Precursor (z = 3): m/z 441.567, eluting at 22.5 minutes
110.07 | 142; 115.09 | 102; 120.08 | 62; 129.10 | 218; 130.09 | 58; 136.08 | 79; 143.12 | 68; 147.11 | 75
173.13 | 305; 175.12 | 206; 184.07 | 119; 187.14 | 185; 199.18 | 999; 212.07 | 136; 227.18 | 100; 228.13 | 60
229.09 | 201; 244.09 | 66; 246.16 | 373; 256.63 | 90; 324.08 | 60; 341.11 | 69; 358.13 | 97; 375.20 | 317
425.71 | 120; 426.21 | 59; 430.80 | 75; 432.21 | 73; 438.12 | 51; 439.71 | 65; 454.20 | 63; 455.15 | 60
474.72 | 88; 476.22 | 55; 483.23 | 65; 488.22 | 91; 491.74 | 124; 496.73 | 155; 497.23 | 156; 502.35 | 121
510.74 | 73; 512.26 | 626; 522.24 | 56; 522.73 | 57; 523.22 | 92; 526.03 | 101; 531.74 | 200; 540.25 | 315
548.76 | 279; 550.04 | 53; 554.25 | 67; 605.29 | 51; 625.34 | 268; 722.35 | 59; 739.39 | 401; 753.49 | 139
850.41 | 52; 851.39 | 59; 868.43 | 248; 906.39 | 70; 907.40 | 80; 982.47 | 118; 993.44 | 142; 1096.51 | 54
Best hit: LINNENLHEAR
Est. probability: 0.99
Close rivals: none
Chemical formula: C55H91N19O19
Calculated mass: 1321.6739 Da
Explained intensity: 58%
Cleavages seen: 9 of 10
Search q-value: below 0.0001
Peak annotations:
110.07 | 142 <immonium H>; 115.09 | 102 <none>; 120.08 | 62 <none>; 129.10 | 218 <none>; 130.09 | 58 <none>; 136.08 | 79 <none>; 143.12 | 68 <none>; 147.11 | 75 <none>
173.13 | 305 <none>; 175.12 | 206 <y1>; 184.07 | 119 <none>; 187.14 | 185 <none>; 199.18 | 999 <a2>; 212.07 | 136 <none>; 227.18 | 100 <b2>; 228.13 | 60 <IN internal>
229.09 | 201 <NN internal>; 244.09 | 66 <NE internal>; 246.16 | 373 <y2>; 256.63 | 90 <y4++>; 324.08 | 60 <none>; 341.11 | 69 <none>; 358.13 | 97 <NNE internal>; 375.20 | 317 <y3>
425.71 | 120 <y7-H2O++>; 426.21 | 59 <y7-NH3++>; 430.80 | 75 <none>; 432.21 | 73 <none>; 438.12 | 51 <none>; 439.71 | 65 <none>; 454.20 | 63 <none>; 455.15 | 60 <none>
474.72 | 88 <none>; 476.22 | 55 <none>; 483.23 | 65 <y8-NH3++>; 488.22 | 91 <none>; 491.74 | 124 <y8++>; 496.73 | 155 <none>; 497.23 | 156 <none>; 502.35 | 121 <none>
510.74 | 73 <none>; 512.26 | 626 <y4>; 522.24 | 56 <none>; 522.73 | 57 <none>; 523.22 | 92 <none>; 526.03 | 101 <none>; 531.74 | 200 <none>; 540.25 | 315 <y9-NH3++>
548.76 | 279 <y9++>; 550.04 | 53 <none>; 554.25 | 67 <none>; 605.29 | 51 <none>; 625.34 | 268 <y5>; 722.35 | 59 <none>; 739.39 | 401 <y6>; 753.49 | 139 <none>
850.41 | 52 <y7-H2O>; 851.39 | 59 <none>; 868.43 | 248 <y7>; 906.39 | 70 <none>; 907.40 | 80 <none>; 982.47 | 118 <y8>; 993.44 | 142 <none>; 1096.51 | 54 <y9>

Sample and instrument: Source species: Burkholderia sp. H5.7(2011). Recorded for this sample: strain: SRS-46; genome: SAMN08567954; material: cells; treatment: untreated (no uranium); dose: 0 µM uranium; time: 1 day; medium: 4 M medium with 0.04% yeast extract. Protease: trypsin. Measurements were performed with Q Exactive as the instrument.